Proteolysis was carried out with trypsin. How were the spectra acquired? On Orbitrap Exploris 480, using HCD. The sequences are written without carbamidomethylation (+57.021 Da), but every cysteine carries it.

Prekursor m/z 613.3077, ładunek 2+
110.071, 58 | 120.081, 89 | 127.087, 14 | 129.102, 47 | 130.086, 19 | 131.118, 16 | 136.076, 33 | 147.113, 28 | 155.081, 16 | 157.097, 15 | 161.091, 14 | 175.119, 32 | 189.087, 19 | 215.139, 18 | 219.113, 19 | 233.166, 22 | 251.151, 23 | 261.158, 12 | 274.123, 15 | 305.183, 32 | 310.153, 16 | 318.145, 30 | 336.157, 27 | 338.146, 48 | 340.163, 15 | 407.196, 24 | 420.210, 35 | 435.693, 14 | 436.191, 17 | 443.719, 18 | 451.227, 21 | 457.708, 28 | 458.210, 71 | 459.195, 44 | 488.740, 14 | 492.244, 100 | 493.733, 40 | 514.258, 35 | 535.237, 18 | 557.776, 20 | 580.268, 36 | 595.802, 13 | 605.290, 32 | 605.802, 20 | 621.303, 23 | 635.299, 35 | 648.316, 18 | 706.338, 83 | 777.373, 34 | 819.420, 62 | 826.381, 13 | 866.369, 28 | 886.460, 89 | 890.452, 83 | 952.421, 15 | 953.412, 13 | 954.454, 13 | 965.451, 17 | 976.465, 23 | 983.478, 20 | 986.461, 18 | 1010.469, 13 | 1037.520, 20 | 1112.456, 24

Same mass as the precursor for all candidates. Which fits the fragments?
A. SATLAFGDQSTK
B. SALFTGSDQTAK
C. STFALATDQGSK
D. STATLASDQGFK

STFALATDQGSK, choice C. Matching b and y ions: 2 for A, 3 for B, 9 for C and 3 for D.

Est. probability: 0.99
Annotation: 120.08: immonium F; 129.10: y1-H2O; 130.09: y1-NH3; 147.11: y1; 161.09: a2; 189.09: b2; 318.15: b3-H2O; 336.16: b3; 407.20: b4; 635.30: y6; 706.34: y7; 819.42: y8; 890.45: y9; 1037.52: y10